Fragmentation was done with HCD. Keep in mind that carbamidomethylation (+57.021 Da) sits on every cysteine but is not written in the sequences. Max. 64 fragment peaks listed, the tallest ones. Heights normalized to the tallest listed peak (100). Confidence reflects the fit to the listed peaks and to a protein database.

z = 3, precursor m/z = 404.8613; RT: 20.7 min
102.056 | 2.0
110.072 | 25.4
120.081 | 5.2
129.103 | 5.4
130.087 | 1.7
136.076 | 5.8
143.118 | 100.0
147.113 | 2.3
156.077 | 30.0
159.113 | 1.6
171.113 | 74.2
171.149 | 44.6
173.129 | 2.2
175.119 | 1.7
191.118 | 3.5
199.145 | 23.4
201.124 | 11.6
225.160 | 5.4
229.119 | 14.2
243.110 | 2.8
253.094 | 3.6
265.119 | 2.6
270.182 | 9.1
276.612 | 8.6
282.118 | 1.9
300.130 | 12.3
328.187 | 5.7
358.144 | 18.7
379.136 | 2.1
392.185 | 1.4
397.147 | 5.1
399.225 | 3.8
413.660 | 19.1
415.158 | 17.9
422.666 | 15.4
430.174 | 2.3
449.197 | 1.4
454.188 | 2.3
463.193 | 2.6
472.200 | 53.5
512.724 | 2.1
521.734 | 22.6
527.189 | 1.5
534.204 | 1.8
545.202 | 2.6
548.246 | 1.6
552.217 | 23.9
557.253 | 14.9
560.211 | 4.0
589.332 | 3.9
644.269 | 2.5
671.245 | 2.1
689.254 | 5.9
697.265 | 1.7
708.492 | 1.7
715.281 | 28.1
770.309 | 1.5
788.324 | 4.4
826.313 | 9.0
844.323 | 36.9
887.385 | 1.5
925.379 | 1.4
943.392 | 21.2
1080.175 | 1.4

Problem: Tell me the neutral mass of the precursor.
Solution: It is 1211.562 Da, since (m/z − 1.00728) × 3 gives that value.

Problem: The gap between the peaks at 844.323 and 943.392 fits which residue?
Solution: Gap 99.069: valine (V), residue mass 99.068.

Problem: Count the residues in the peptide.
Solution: Length: 11 residues.

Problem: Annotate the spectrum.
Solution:
m/z 156.077: y1 +H
m/z 243.110: y2 +S
m/z 300.130: y3 +G
m/z 415.158: y4 +D
m/z 552.217: y5 +H
m/z 276.612: y5++
m/z 715.281: y6 +Y
m/z 358.144: y6++
m/z 844.323: y7 +E
m/z 422.666: y7++
m/z 943.392: y8 +V
m/z 472.200: y8++
m/z 521.734: y9++ +V
m/z 557.253: y10++ +A
m/z 171.113: b2 +VA
m/z 270.182: b3 +V
m/z 282.118: y3-H2O
m/z 397.147: y4-H2O
m/z 534.204: y5-H2O
m/z 697.265: y6-H2O
m/z 826.313: y7-H2O
m/z 413.660: y7-H2O++
m/z 925.379: y8-H2O
m/z 463.193: y8-H2O++
m/z 512.724: y9-H2O++
m/z 548.246: y10-H2O++
m/z 143.118: a2
m/z 171.149: int VV-CO
m/z 199.145: int VV
m/z 201.124: int VE-CO
m/z 229.119: int VE
m/z 253.094: int HD
m/z 328.187: int VVE
m/z 392.185: int VEY
m/z 399.225: int AVVE
m/z 430.174: int EYH
m/z 545.202: int EYHD
m/z 102.056: Imm-E
m/z 110.072: Imm-H
m/z 136.076: Imm-Y

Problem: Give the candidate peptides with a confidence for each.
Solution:
#1 VAVVEYHDGSH (prob. 0.99)

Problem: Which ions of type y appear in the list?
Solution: y1, y2, y3, y4, y5, y6, y7, y8, y9 and y10.

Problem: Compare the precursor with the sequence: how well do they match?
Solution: Computed m/z 404.8596, giving +4.1 ppm error.

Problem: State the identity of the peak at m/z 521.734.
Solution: m/z 521.734 is due to y9++, that is, the last 9 residues (VVEYHDGSH), charge 2+.